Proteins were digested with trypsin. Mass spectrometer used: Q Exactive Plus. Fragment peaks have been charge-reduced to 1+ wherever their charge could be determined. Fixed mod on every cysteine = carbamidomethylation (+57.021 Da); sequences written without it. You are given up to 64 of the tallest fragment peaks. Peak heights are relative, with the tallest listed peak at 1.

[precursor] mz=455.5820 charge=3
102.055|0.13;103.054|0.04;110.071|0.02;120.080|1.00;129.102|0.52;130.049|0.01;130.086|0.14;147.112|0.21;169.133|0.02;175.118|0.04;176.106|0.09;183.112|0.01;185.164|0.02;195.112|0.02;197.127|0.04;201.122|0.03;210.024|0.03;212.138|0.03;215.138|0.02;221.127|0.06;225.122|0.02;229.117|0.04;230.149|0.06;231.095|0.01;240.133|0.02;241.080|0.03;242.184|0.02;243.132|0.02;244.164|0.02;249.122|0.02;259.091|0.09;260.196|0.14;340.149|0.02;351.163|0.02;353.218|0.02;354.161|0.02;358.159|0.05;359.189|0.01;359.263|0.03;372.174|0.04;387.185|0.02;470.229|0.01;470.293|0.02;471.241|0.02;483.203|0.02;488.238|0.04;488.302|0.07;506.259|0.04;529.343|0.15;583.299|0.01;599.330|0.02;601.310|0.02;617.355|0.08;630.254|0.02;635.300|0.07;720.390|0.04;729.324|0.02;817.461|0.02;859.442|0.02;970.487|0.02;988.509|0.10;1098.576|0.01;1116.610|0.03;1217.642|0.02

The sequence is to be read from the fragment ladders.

Charge 3+ and m/z 455.5820 put the neutral mass of the precursor at 1363.724 Da.

y fragments, read from the C-terminus, starting with one water and one proton (19.018):
y1 147.112: +128.094 = K
y2 260.196: +113.084 = L/I
y3 359.263: +99.067 = V
y4 488.302: +129.039 = E
y? 988.509: +500.207 = an unresolved gap
y? 1116.610: +128.101 = K
From: last y ion; to: whole peptide (MH+); difference: 248.12 = a gap (could be F + T, in either order)

Series: b; read from: N-terminus; start: a proton (1.007):
b2 249.122: +248.115 = a gap (could be F + T, in either order)
b4 506.259: +257.137 = a gap (could be E + K, or R + T, in either order)
b5 635.300: +129.041 = E

Given the precursor mass, the b ion at 506.259 and the y ion at 988.509 break bonds that are 129.03 apart: E
Given the precursor mass, the b ion at 635.300 and the y ion at 488.302 break bonds that are 242.14 apart: a gap (could be E + L/I, or K + N, in either order)

Together the steps give <248.115>KEE<242.14>EVLK, with each open stretch written as its mass. Read L as L or I.

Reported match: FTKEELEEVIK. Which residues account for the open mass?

FT accounts for the 248.115 gap (calc. 248.116).
LE accounts for the 242.14 gap (calc. 242.127).
Its calculated mass is 1363.723 Da, and the precursor gives 1363.724.

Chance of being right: 99%
Assignments: Imm-E (102.06), Imm-F (120.08), y_1-H2O (129.10), y_1-NH3 (130.09), y_1 (147.11), int(EV-CO) (201.12), int(TK-H2O) (212.14), int(EL-CO) (215.14), a_2 (221.13), int(EL-H2O) (225.12), int(EV) (229.12), int(TK) (230.15), int(EE-CO) (231.10), int(EE-H2O) (241.08), y_2-H2O (242.18), int(EL) (243.13), b_2 (249.12), int(EE) (259.09), y_2 (260.20), int(EEV-H2O) (340.15), int(EEL-H2O) (354.16), int(EEV) (358.16), int(TKE) (359.19), y_3 (359.26), int(EEL) (372.17), int(KEE) (387.19), y_4-H2O (470.29), int(LEEV) (471.24), y_4 (488.30), b_4 (506.26), b_5 (635.30), y_8 (988.51), y_9 (1116.61)